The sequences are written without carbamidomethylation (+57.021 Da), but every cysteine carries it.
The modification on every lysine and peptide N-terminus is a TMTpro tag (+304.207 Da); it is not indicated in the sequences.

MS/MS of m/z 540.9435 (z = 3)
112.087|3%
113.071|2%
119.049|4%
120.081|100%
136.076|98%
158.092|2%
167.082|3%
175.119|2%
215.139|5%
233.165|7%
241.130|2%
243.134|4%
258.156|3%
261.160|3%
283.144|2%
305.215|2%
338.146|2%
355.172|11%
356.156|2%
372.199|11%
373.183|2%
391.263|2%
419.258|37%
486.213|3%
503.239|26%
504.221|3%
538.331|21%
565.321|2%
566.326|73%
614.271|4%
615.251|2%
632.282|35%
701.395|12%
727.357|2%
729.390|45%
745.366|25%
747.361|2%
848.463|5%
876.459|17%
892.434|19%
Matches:
1. NFYFLEMNT[-18.0106]R, very likely
Modified residues: dehydration on T9 | Molecular formula: C69[13C]7H110N16[15N]2O19S | Calculated mass: 1619.8091 Da | Mass error: -0.3 ppm | Explained intensity: 96% | Bond coverage: 9 of 9 | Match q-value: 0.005 | Protein: Propionyl-CoA carboxylase alpha chain, mitochondrial (Pcca, Q91ZA3)
Fragment matches: 112.087 -> imm. R-17 | 120.081 -> imm. F | 136.076 -> imm. Y | 158.092 -> y1-17 | 175.119 -> y1 | 215.139 -> internal LE-28 | 233.165 -> internal FL-28 | 241.130 -> y2-17 | 243.134 -> internal LE | 258.156 -> y2 | 261.160 -> internal FL | 305.215 -> cleaved tag | 355.172 -> y3-17 | 372.199 -> y3 | 373.183 -> y6^2 | 391.263 -> a1 | 419.258 -> b1 | 486.213 -> y4-17 | 503.239 -> y4 | 538.331 -> a2 | 566.326 -> b2 | 614.271 -> y5-18 | 615.251 -> y5-17 | 632.282 -> y5 | 701.395 -> a3 | 727.357 -> y6-18 | 729.390 -> b3 | 745.366 -> y6 | 848.463 -> a4 | 876.459 -> b4 | 892.434 -> y7

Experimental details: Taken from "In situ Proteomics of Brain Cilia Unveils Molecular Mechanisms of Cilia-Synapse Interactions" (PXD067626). Material from Mus musculus was analysed. The sample: extract: streptavidin-enriched biotinylated proteins; fraction: fraction 6. Enzyme: trypsin. Spectra were acquired by HCD fragmentation.